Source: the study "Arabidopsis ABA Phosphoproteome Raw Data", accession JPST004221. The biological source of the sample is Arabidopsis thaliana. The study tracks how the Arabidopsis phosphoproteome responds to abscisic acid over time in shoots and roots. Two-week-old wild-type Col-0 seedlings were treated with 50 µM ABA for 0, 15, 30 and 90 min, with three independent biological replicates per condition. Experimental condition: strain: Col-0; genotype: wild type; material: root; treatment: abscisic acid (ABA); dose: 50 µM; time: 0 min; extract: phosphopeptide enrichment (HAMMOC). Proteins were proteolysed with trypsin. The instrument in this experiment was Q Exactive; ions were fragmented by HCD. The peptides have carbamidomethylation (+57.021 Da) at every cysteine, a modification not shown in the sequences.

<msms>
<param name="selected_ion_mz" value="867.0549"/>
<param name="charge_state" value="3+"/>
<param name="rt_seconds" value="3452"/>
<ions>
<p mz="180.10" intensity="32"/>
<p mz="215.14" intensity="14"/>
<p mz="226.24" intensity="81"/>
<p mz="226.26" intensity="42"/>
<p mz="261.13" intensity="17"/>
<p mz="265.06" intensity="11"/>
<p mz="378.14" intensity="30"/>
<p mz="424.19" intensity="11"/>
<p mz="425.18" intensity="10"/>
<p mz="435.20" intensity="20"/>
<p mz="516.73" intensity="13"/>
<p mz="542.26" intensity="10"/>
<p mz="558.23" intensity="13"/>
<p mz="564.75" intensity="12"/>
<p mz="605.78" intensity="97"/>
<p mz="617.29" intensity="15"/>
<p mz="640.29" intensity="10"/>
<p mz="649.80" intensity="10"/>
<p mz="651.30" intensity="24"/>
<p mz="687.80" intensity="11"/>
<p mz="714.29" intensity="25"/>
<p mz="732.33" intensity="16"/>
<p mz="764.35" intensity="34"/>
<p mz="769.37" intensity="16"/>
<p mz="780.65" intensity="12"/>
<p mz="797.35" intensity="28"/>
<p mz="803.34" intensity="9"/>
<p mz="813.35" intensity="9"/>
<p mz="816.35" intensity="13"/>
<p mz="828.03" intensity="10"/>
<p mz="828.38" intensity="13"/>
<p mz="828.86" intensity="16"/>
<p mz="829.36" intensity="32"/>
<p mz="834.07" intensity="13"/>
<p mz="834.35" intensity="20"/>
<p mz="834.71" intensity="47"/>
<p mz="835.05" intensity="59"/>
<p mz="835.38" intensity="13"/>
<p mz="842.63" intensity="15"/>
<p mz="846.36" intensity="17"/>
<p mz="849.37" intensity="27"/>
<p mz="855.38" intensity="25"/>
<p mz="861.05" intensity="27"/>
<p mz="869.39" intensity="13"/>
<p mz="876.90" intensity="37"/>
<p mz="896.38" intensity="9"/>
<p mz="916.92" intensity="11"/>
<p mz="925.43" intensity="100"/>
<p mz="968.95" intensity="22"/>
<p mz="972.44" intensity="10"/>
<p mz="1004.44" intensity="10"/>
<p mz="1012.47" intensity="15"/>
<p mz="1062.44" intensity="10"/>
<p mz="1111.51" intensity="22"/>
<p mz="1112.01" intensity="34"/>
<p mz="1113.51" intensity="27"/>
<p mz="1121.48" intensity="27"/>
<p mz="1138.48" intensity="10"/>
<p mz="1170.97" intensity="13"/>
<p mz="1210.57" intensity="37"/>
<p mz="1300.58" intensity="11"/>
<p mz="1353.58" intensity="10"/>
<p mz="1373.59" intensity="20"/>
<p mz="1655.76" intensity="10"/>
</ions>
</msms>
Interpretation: IPS[+79.9663]PTSSPPPSSSSPPFHGSNSPDR
Certainty: high, 90%
Also possible: none found
Modified residues: phosphorylation on S3
Chemical formula: C108H164N31O42P
Precursor mass error: +1.6 ppm
Matched intensity: 41%
Bond coverage: 10 of 24
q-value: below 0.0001
Precursor neutral mass: 2598.143 Da
Residues whose order the peaks leave open: I1-S3, P4-T5, P10-S14, P16-F17, G19-R25
Peak labels:
378.14,b3
435.20,y8 2+
558.23,b5-H2O
605.78,y11 2+
640.29,y12-H2O 2+
732.33,y7
828.38,y16 2+
829.36,b8-H2O
861.05,p-H2O 3+
869.39,y8
876.90,y17 2+
916.92,y18-NH3 2+
925.43,y18 2+
968.95,y19 2+
1012.47,y20 2+
1111.51,y22 2+
1112.01,y22 2+ M+1
1113.51,y10
1210.57,y11
1655.76,y16